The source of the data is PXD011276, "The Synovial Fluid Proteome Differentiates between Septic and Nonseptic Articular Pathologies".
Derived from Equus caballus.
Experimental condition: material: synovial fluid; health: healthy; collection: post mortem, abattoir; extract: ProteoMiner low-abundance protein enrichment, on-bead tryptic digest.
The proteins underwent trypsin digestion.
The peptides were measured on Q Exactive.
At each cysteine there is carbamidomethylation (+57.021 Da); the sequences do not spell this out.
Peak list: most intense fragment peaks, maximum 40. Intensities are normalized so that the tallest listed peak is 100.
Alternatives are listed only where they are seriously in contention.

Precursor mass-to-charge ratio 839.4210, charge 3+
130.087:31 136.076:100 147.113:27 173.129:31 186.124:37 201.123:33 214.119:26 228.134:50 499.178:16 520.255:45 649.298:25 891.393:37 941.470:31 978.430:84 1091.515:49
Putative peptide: GTGDNAVLNVASLNVISNQECNVK, probability 90%
Elemental formula: C103H174N32O39S
Theoretical neutral mass: 2515.2337 Da
Share of listed intensity explained: 84%
Cleavages seen: 7 of 23
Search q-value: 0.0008
From protein: Hepatocyte growth factor-like protein (MST1, A0A9L0S9Z6)
Position in protein: 626-649
Taxon: Equus caballus
Observed mass: 2515.241 Da
Residues the ladder does not order: G1-V10, A11-V15, N18-Q19, C21-V23
Fragment matches:
| m/z | ion |
|---|---|
| 130.087 | y1-NH3 |
| 147.113 | y1 |
| 173.129 | int. SL-CO |
| 186.124 | int. NV-CO |
| 201.123 | int. SL |
| 214.119 | int. NV |
| 228.134 | int. LN |
| 499.178 | b6-NH3 |
| 520.255 | y4 |
| 649.298 | y5 |
| 891.393 | y7 |
| 941.470 | b10 |
| 978.430 | y8 |
| 1091.515 | y9 |